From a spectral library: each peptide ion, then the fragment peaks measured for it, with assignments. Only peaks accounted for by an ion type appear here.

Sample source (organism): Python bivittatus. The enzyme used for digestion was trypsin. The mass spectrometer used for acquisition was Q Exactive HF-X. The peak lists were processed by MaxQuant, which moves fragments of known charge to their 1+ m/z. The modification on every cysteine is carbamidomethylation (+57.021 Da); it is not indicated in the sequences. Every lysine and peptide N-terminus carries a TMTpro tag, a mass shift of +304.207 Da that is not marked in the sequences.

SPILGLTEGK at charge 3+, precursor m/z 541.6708
143.118 112 [int. LG-CO]; 169.061 33 [int. EG-H2O]; 171.113 73 [int. LG];
183.149 30 [int. PI-CO]; 187.071 18 [int. EG]; 187.144 21 [int. LT-CO];
197.129 57 [int. LT-H2O]; 203.103 158 [int. TE-CO]; 211.144 22 [int. PI];
213.087 44 [int. TE-H2O]; 215.139 53 [int. LT]; 226.164 43 [y_1²⁺];
231.098 101 [int. TE]; 254.150 162 [int. GLT-H2O]; 272.160 72 [int. GLT];
305.215 82 [tag ion]; 364.252 30 [a_1]; 385.245 17 [int. LGLT];
392.247 498 [b_1]; 451.320 195 [y_1]; 471.290 26 [b_2-H2O];
489.300 28 [b_2]; 508.342 998 [y_2]; 574.389 253 [a_3];
602.384 1000 [b_3]; 619.374 119 [y_3-H2O]; 637.385 353 [y_3];
687.473 58 [a_4]; 715.468 413 [b_4]; 720.421 48 [y_4-H2O];
738.433 281 [y_4]; 744.494 151 [a_5]; 772.490 977 [b_5];
833.506 27 [y_5-H2O]; 857.579 58 [a_6]; 885.574 67 [b_6];
890.527 52 [y_6-H2O]; 908.538 32 [y_6]; 968.610 24 [b_7-H2O];
986.620 33 [b_7]
Assignment confidence: 99%

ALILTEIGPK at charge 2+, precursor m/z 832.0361
305.214 297 [tag ion]; 348.256 117 [a_1]; 376.251 643 [b_1];
451.320 327 [y_1]; 461.341 86 [a_2]; 489.336 819 [b_2];
548.373 612 [y_2]; 574.424 107 [a_3]; 587.385 29 [y_3-H2O];
602.420 814 [b_3]; 605.394 1000 [y_3]; 687.509 33 [a_4];
715.504 438 [b_4]; 718.478 336 [y_4]; 798.541 115 [b_5-H2O];
816.551 220 [b_5]; 829.511 63 [y_5-H2O]; 847.521 155 [y_5];
917.599 66 [a_6]; 927.583 232 [b_6-H2O]; 945.594 536 [b_6];
948.568 266 [y_6]; 1030.686 52 [a_7]; 1058.678 321 [b_7];
1061.652 266 [y_7]; 1115.699 184 [b_8]; 1174.737 111 [y_8];
1287.823 84 [y_9]; 1663.066 793 [p]
Assignment confidence: 99%

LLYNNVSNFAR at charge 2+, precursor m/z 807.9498
112.087 12 [imm. R-NH3]; 120.081 27 [imm. F]; 136.076 25 [imm. Y];
158.092 18 [y_1-NH3]; 175.119 94 [y_1]; 229.130 13 [y_2-NH3];
246.156 12 [y_2]; 305.214 89 [tag ion]; 376.198 14 [y_3-NH3];
390.303 61 [a_1]; 418.298 161 [b_1]; 490.242 20 [y_4-NH3];
507.268 12 [y_4]; 531.383 88 [b_2]; 594.300 26 [y_5];
693.368 19 [y_6]; 694.445 43 [b_3]; 790.386 12 [y_7-NH3];
798.943 19 [p-H2O²⁺]; 904.427 18 [y_8-NH3]; 921.454 58 [y_8];
922.531 89 [b_5]; 1021.600 30 [b_6]; 1084.516 109 [y_9];
1108.633 15 [b_7]; 1197.601 164 [y_10]; 1222.676 16 [b_8];
1369.747 25 [b_9]; 1614.891 1000 [p]
Assignment confidence: 99%